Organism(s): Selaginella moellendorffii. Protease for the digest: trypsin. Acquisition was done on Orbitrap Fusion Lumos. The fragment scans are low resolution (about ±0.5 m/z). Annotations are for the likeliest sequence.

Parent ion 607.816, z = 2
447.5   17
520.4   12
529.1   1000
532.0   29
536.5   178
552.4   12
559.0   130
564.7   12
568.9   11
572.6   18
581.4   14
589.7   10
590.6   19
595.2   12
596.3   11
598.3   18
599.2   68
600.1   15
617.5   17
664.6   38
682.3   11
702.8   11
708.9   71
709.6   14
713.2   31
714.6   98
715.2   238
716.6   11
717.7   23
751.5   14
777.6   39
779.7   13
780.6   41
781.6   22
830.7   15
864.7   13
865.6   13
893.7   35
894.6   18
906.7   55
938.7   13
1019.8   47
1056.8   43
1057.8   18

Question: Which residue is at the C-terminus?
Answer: K, that is, lysine.

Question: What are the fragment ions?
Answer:
- 1056.8: y9
- 529.1: y9++
- 1057.8: y9 M+1

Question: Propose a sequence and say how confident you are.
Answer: SAPENVEDLLK (confident)

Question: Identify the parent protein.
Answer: BAHD family acyltransferase, clade I (BAHDa1-2, D8R5V7), residues 47 to 57 (not unique: other genes encoding it, 1).

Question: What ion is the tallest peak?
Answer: m/z 529.1 corresponds to y9++, i.e. the last 9 residues (PENVEDLLK), charge 2+.

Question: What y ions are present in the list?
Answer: y9.

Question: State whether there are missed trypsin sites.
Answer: Zero missed sites.